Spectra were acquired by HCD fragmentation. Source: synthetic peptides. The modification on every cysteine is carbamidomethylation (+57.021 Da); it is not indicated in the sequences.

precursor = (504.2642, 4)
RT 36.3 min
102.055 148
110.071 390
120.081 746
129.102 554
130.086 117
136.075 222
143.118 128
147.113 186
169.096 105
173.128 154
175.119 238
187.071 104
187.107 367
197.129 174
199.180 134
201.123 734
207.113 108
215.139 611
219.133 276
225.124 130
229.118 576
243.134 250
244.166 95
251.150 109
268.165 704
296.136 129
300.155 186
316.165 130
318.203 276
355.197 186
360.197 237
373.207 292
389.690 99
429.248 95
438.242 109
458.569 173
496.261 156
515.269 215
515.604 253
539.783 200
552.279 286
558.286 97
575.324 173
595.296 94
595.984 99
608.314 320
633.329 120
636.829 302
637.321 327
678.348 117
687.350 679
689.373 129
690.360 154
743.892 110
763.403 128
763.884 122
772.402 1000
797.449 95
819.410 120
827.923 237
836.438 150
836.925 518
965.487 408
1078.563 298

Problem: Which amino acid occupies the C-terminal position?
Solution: Arginine [R].

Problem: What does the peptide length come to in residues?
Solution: 18 residues in total.

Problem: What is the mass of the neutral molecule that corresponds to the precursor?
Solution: By the relation M = (m/z − 1.00728) × 4, M is 2013.028 Da.

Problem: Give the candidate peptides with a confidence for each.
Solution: VELEGLTGHIEFNSKGQR 0.99

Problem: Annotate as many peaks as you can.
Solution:
ion	m/z
immonium E	102.055
immonium H	110.071
immonium F	120.081
y_1	175.119
internal EG	187.071
internal LT-H2O	197.129
a_2	201.123
internal LT	215.139
internal EL-H2O	225.124
b_2	229.118
internal EL	243.134
internal HI	251.150
internal TGH	296.136
internal LEG	300.155
y_3	360.197
y_12+++	458.569
y_13+++	496.261
y_14+++	515.269
y_14+++ iso1	515.604
y_9++	539.783
b_15+++	552.279
y_15+++	558.286
y_5	575.324
y_16+++	595.984
y_10++	608.314
y_11++	636.829
y_12-H2O++	678.348
y_12++	687.350
y_6	689.373
y_13++	743.892
y_14-H2O++	763.403
b_14++	763.884
y_14++	772.402
y_7-NH3	819.410
b_15++	827.923
y_7	836.438
y_15++	836.925
y_8	965.487
y_9	1078.563